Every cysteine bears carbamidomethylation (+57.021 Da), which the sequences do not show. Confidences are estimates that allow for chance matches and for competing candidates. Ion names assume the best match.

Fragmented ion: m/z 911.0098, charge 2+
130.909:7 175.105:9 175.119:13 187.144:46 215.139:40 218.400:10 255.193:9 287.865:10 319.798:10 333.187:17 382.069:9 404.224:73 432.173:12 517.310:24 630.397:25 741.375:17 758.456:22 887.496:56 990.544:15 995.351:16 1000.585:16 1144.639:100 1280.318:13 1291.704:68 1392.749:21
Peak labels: 175.12: y1; 187.14: a2; 215.14: b2; 333.19: y3; 404.22: y4; 517.31: y5; 630.40: y6; 758.46: y7; 887.50: y8; 1000.59: y9; 1144.64: y11; 1291.70: y12; 1392.75: y13
Suggested sequence: TLLTTFGSLEQLIAASR
Confidence: confident
Formula: C81H137N21O26 | Monoisotopic mass: 1820.0044 Da | Organism: Homo sapiens | Precursor neutral mass: 1820.005 Da | Residues whose order the peaks leave open: T1-L2, L3-T4, G7-S8, A15-S16

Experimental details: Source organism: Homo sapiens. Fragmentation type: HCD.